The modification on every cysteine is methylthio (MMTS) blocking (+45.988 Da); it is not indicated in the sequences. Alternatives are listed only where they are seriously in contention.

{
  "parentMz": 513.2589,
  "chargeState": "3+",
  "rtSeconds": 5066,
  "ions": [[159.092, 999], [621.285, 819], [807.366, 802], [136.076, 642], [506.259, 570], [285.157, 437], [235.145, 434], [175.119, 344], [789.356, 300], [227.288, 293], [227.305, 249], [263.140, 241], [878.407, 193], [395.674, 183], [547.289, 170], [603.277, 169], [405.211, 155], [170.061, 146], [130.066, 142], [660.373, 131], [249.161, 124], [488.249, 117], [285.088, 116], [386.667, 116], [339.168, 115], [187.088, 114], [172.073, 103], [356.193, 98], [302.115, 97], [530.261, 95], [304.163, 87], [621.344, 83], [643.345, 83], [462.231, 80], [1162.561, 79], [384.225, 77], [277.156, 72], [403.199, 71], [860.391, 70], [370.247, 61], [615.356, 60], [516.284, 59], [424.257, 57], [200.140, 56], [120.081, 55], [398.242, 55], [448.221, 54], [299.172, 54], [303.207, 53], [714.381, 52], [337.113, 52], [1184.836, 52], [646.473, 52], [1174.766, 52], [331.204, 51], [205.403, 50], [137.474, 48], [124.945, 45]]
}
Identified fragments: 175.119 [y1], 304.163 [y2], 405.211 [y3], 506.259 [y4], 621.285 [y5], 807.366 [y6], 878.407 [y7], 1162.561 [y10], 263.140 [b2], 547.289 [b5], 660.373 [b6], 488.249 [y4-18], 603.277 [y5-18], 789.356 [y6-18], 395.674 [y6-17^2], 860.391 [y7-18], 530.261 [b5-17], 643.345 [b6-17], 714.381 [b7-17], 235.145 [a2], 172.073 [internal GN], 249.161 [internal YI-28], 277.156 [internal YI], 285.157 [internal IGN], 299.172 [internal NLA], 302.115 [internal WD], 356.193 [internal GNLA], 398.242 [internal IGNL], 448.221 [internal YIGN], 136.076 [imm. Y], 159.092 [imm. W]
Candidate sequences:
1. VYIGNLAWDTTER, secure, 99%
Chemical formula: C69H104N18O22
Precursor mass error: -1.5 ppm
Bond coverage: 10 of 12
Observed mass: 1536.755 Da

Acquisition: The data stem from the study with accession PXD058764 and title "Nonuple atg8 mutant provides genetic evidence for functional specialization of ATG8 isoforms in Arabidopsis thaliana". Organism of origin: Arabidopsis thaliana. Conditions of this sample: strain: Col-0; material: seedlings, 7-day-old; extract: streptavidin pull-down of biotinylated proteins, on-bead trypsin digest. Protease for the digest: trypsin. Tandem mass spectra were obtained on Orbitrap Exploris 480 by means of HCD fragmentation.